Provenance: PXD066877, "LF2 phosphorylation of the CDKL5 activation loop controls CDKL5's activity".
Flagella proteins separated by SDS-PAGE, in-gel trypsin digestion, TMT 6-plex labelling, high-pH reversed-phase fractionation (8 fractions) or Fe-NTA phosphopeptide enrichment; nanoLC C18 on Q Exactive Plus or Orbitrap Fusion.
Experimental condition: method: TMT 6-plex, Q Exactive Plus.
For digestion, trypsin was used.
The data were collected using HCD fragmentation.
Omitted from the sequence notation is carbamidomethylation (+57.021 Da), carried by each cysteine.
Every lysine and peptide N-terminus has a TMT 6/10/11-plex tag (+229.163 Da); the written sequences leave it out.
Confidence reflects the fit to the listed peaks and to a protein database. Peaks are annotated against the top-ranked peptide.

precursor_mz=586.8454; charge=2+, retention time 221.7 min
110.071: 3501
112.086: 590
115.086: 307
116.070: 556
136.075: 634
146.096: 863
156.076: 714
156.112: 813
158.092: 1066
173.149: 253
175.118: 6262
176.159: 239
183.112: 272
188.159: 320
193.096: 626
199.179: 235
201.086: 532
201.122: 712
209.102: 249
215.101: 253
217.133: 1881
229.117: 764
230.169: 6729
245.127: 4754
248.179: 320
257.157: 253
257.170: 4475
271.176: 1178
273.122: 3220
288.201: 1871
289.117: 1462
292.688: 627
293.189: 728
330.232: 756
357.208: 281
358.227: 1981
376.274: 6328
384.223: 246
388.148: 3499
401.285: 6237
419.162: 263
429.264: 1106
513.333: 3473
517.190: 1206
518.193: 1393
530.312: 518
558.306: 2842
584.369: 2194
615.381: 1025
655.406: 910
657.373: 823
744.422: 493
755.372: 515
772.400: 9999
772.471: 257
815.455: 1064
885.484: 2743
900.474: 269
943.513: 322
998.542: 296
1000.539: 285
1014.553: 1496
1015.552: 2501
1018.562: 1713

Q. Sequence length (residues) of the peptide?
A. It has 8 residues.

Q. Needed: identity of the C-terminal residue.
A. Arginine, symbol R.

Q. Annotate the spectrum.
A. [(112.086, "imm. R-NH3"), (158.092, "y1-NH3+"), (175.118, "y1+"), (230.169, "tag ion"), (271.176, "y2-NH3+"), (288.201, "y2+"), (330.232, "a1+"), (358.227, "b1+"), (401.285, "y3+"), (429.264, "b2+"), (530.312, "a3+"), (558.306, "b3+"), (615.381, "y5+"), (657.373, "b4+"), (744.422, "y6+"), (755.372, "b5-NH3+"), (772.400, "b5+"), (815.455, "y7+"), (885.484, "b6+")]

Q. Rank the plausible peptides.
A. QAEVDILR
Reliability: 0.99

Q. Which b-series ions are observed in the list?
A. b1, b2, b3, b4, b5 and b6.

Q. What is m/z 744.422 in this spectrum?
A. mz=744.422; ion=y6+; description=the last 6 residues (EVDILR), charge 1+

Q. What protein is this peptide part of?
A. Dynein-1-alpha heavy chain, flagellar inner arm I1 complex (DHC1, Q9SMH3), residues 2402 to 2409 (not unique: other genes encoding it, 1).

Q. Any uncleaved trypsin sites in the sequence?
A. No missed sites.